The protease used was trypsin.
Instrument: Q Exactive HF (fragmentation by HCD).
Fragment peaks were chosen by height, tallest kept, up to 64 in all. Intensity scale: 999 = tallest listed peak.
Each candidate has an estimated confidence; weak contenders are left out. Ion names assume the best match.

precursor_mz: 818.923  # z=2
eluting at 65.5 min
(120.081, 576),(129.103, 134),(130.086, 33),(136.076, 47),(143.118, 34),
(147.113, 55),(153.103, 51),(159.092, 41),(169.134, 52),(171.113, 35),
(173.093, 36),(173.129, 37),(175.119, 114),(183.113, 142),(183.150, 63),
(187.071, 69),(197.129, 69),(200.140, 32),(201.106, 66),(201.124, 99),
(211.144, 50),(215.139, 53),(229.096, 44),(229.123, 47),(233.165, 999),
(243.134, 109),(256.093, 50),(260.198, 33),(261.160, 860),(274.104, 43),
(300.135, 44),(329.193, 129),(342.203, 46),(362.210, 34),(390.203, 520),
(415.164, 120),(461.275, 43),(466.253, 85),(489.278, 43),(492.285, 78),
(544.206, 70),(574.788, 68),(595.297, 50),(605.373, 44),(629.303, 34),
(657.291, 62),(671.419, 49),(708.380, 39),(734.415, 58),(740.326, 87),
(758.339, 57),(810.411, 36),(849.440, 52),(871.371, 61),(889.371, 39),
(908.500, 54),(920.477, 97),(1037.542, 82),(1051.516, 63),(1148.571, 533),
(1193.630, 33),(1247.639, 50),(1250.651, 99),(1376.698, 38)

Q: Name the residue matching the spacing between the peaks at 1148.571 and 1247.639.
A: Delta = 99.068; match: valine (V) (residue mass 99.068).

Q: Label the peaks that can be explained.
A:
  120.081 immonium F
  129.103 y1-H2O
  130.086 y1-NH3
  147.113 y1
  169.134 int VP-CO
  187.071 int AD
  197.129 int VP
  215.139 int LT
  233.165 a2
  243.134 int LE
  260.198 y2
  261.160 b2
  300.135 int PMA
  342.203 int LEV
  362.210 a3
  390.203 b3
  415.164 int PMAD
  492.285 y4
  544.206 int PMADE
  574.788 y10^2
  605.373 y5
  657.291 int PMADEL
  734.415 y6
  810.411 prec-NH3^2
  849.440 y7
  920.477 y8
  1051.516 y9
  1148.571 y10
  1247.639 y11

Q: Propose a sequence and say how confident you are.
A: FLEVPMADELTMLK
Posterior probability: 0.99